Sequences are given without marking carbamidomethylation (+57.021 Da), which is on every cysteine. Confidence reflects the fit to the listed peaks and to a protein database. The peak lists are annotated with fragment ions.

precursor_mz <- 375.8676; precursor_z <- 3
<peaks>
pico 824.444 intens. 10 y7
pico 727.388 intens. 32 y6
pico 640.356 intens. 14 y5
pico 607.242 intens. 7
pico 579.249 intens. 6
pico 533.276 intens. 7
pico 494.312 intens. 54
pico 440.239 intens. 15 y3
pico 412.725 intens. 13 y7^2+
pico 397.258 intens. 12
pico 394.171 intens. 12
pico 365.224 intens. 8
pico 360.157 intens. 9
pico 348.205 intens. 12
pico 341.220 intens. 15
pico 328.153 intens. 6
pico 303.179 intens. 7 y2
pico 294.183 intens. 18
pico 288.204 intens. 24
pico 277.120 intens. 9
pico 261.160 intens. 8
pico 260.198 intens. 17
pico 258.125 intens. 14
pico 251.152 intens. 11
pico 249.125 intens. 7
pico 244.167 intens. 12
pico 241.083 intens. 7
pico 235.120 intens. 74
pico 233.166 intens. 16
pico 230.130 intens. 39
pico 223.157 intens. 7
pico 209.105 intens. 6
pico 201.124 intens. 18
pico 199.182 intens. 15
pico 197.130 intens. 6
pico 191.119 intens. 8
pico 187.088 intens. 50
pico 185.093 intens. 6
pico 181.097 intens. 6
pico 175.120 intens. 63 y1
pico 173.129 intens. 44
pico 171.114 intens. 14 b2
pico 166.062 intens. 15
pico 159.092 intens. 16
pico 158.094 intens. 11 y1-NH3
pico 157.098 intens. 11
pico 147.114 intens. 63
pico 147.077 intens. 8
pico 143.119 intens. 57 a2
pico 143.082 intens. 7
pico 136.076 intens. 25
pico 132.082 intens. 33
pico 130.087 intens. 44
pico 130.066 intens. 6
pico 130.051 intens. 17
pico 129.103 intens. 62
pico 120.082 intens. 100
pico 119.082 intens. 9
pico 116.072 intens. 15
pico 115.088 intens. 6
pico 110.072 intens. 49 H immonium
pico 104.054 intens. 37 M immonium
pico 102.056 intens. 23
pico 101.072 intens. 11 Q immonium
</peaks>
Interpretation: GIMPSSIHQR (0.99)
Modifications: none | Elemental formula: C47H80N16O14S | Monoisotopic mass: 1124.5761 Da | Precursor mass error: +4.4 ppm | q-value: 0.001 | Observed mass: 1124.581 Da | Residues whose order the peaks leave open: G1-I2, S6-I7

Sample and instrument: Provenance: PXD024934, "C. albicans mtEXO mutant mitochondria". Organism: Candida albicans. Sample details: material: isolated mitochondria; extract: FASP trypsin digest. Proteolysis was carried out with trypsin. Acquisition details: instrument LTQ Orbitrap Elite, fragmentation HCD.